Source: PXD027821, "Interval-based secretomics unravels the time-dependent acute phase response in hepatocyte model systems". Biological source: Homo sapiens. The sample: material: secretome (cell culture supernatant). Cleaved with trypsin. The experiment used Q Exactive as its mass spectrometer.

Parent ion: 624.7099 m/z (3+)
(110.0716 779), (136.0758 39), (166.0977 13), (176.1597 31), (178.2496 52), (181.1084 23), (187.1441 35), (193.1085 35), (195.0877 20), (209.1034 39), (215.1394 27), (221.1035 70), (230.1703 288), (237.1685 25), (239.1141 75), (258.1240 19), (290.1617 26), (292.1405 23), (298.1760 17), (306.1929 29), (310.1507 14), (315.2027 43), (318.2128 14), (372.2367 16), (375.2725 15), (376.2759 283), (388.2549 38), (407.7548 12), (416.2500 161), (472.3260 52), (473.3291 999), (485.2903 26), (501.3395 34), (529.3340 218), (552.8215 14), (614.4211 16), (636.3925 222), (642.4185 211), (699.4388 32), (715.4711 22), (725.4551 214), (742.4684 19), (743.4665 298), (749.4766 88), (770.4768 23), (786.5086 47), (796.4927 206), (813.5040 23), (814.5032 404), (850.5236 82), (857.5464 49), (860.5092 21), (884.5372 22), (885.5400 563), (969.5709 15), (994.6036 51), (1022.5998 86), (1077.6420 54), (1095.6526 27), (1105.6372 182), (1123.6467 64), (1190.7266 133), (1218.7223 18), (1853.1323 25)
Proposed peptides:
* [TMT6plex]-WILTAAHTLYPK[TMT6plex], 80%
* [TMT6plex]-WILTAAHTIYPK[TMT6plex], 15%
I/L variants: identical fragment masses.
Matched peaks, taking the likeliest candidate:
y1: 376.2759
y2: 473.3291
y2^2+: 237.1685
y3: 636.3925
y4: 749.4766
y5: 850.5236
b1: 416.2500
b2: 529.3340
b3: 642.4185
b4: 743.4665
b5: 814.5032
b6: 885.5400
b7: 1022.5998
b8: 1123.6467
y6-H2O: 969.5709
y6-H2O^2+: 485.2903
b4-H2O: 725.4551
b5-H2O: 796.4927
b8-H2O: 1105.6372
b9-H2O: 1218.7223
a1: 388.2549
a2: 501.3395
a3: 614.4211
a4: 715.4711
a5: 786.5086
a6: 857.5464
a7: 994.6036
a8: 1095.6526
int(AH-CO): 181.1084
int(LT-CO): 187.1441
int(AH): 209.1034
int(LT): 215.1394
int(HT-H2O): 221.1035
int(HT): 239.1141
int(AHT-H2O): 292.1405
int(AHT): 310.1507
immonium H: 110.0716
immonium Y: 136.0758
tag ion: 230.1703